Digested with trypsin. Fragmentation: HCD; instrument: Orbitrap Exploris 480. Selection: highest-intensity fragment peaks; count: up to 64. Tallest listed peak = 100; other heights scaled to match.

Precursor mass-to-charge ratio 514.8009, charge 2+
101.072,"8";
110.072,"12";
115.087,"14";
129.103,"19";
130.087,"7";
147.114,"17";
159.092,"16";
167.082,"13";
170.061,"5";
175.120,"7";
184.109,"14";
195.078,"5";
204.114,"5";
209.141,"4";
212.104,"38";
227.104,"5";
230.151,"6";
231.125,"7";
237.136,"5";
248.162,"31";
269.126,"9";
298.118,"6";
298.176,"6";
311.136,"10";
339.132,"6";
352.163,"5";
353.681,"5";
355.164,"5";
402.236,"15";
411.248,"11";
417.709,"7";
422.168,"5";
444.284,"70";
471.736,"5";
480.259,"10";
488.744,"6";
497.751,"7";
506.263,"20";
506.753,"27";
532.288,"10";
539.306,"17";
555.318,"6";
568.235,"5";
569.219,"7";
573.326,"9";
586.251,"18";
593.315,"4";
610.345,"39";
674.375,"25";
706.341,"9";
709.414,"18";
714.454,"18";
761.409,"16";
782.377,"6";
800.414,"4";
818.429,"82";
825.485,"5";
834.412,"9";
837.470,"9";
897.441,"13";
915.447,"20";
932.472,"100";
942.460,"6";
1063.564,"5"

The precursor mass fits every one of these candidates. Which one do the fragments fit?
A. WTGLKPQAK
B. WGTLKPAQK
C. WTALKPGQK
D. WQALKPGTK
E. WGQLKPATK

D fits best. How many b and y ions match? 1 for A, 1 for B, 1 for C, 4 for D and 2 for E.

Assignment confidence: very strong, 99%
Annotated peaks:
m/z 101.07: Imm-Q
m/z 129.10: y1-H2O+
m/z 130.09: y1-NH3+
m/z 147.11: y1+
m/z 159.09: Imm-W
m/z 230.15: y2-H2O+
m/z 248.16: y2+
m/z 298.12: b2-NH3+
m/z 402.24: y4+
m/z 610.35: b5-NH3+
m/z 714.45: y7+
m/z 825.49: y8-NH3+
Likely co-fragmented peptide: KHVDPEQVAQHVR/3 at m/z 514.95, with y1+ 175.12, y3+ 411.25, b4+ 480.26, y4+ 539.31, y6+ 709.41, b7+ 834.41, y7+ 837.47, y9+ 1063.56